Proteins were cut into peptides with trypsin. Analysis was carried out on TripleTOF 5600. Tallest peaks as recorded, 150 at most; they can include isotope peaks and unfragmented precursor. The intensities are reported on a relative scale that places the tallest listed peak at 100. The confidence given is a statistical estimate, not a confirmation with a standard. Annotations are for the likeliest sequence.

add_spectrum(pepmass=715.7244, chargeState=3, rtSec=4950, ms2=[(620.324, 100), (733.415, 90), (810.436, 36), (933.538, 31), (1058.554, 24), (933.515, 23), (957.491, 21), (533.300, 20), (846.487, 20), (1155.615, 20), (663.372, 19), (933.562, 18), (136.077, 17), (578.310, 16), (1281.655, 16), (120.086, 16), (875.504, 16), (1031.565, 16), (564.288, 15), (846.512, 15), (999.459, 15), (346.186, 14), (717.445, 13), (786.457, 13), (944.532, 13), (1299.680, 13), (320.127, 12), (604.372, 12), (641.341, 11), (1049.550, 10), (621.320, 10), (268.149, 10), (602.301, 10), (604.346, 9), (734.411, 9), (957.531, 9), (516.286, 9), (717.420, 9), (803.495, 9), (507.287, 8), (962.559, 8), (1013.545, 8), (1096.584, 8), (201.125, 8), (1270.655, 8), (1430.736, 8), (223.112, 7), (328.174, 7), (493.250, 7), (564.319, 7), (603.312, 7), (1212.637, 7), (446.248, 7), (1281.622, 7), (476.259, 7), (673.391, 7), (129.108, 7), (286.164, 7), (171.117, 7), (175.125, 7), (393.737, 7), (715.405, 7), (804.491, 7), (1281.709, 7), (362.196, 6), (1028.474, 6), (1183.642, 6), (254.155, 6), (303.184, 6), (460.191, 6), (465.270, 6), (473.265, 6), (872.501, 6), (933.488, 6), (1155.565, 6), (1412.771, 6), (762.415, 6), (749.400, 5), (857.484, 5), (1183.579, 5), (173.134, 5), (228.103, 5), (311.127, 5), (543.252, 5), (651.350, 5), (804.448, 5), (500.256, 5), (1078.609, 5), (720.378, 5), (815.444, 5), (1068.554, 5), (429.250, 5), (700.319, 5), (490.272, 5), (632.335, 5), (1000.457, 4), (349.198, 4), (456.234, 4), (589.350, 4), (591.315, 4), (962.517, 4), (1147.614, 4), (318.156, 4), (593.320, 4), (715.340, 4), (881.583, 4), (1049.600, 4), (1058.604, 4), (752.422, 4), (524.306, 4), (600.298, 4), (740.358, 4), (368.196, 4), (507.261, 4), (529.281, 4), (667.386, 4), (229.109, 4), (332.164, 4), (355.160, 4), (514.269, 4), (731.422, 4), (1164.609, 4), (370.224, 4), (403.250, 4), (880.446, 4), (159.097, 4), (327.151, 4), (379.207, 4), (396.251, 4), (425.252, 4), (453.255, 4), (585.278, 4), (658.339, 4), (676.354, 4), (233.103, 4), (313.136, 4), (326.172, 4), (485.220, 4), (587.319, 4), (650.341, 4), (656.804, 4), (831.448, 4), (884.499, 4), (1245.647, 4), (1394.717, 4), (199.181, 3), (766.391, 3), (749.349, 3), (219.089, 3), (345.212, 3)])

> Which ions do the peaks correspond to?
136.077 [immonium Y], 201.125 [internal-LS], 303.184 [y2], 332.164 [b3-NH3], 393.737 [b8-H2O++], 429.250 [b9-H2O++], 473.265 [b10-NH3++], 516.286 [b5-NH3], 533.300 [b5], 587.319 [b6-NH3], 602.301 [y5-H2O], 604.346 [b6], 620.324 [y5], 641.341 [b13-H2O++], 650.341 [b13++], 717.420 [b7], 733.415 [y6], 786.457 [b8-H2O], 804.448 [b8], 846.487 [y7], 857.484 [b9-H2O], 875.504 [b9], 933.515 [y8], 944.532 [b10-H2O], 962.517 [b10], 1031.565 [b11-H2O], 1049.550 [b11], 1096.584 [y9], 1212.637 [b12], 1270.655 [y11], 1281.655 [b13-H2O], 1299.680 [b13], 1394.717 [b14-H2O], 1412.771 [b14]

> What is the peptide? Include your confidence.
KGYLAALSASSYSLISMVQR
Confidence: 99%

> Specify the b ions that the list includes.
b5, b6, b7, b8, b9, b10, b11, b12, b13 and b14.

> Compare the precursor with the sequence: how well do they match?
Calc. m/z 715.7173, error +10.0 ppm.

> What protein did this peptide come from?
Uncharacterized protein (CHLRE_06g294950v5, A0A2K3DQI2), residues 217 to 236.

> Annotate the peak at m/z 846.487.
The peak at m/z 846.487 comes from y7, that is, the last 7 residues (LISMVQR), charge 1+.